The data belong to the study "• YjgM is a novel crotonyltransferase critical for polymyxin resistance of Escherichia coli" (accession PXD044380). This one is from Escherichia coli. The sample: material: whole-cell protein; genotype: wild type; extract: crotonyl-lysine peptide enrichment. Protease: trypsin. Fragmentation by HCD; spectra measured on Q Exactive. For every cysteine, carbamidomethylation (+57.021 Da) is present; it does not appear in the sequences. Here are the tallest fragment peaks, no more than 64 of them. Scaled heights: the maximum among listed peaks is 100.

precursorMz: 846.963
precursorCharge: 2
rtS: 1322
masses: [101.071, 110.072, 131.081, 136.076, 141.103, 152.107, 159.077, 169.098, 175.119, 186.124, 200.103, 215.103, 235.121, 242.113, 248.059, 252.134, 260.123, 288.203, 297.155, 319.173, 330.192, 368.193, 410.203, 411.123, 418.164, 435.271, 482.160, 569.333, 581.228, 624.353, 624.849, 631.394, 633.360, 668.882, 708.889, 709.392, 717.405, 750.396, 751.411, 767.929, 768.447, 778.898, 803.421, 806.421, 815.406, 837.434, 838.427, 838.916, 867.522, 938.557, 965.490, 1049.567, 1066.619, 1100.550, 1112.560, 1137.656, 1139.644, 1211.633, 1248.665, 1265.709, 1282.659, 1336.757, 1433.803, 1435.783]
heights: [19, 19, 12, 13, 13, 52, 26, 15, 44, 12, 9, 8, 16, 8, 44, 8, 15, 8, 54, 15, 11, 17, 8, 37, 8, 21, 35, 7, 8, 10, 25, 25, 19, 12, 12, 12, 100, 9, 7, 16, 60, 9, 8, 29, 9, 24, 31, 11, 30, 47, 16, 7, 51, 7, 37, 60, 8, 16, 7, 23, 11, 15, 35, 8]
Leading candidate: SATPAQAQAVHK[Crotonyl]FIR, near certain
Modified residues: crotonylation on K12
Explained intensity: 61%
Protein's organism: Escherichia coli
Observed mass: 1691.911 Da
Residues whose order the peaks leave open: S1-A2
Identified fragments: 101.07 [Q immonium], 110.07 [H immonium], 131.08 [a_2+], 141.10 [internal PA-CO], 159.08 [b_2+], 169.10 [internal PA], 175.12 [y_1+], 200.10 [internal AQ], 242.11 [b_3-H2O+], 260.12 [b_3+], 288.20 [y_2+], 297.16 [internal PAQ], 368.19 [internal PAQA], 410.20 [b_5-H2O+], 435.27 [y_3+], 569.33 [y_9++], 624.85 [y_10-NH3++], 631.39 [y_4+], 633.36 [y_10++], 668.88 [y_11++], 708.89 [y_12-NH3++], 709.39 [y_12-NH3++ isotope], 717.41 [y_12++], 767.93 [y_13++], 768.45 [y_5+], 867.52 [y_6+], 938.56 [y_7+], 1066.62 [y_8+], 1137.66 [y_9+], 1265.71 [y_10+], 1336.76 [y_11+], 1433.80 [y_12+]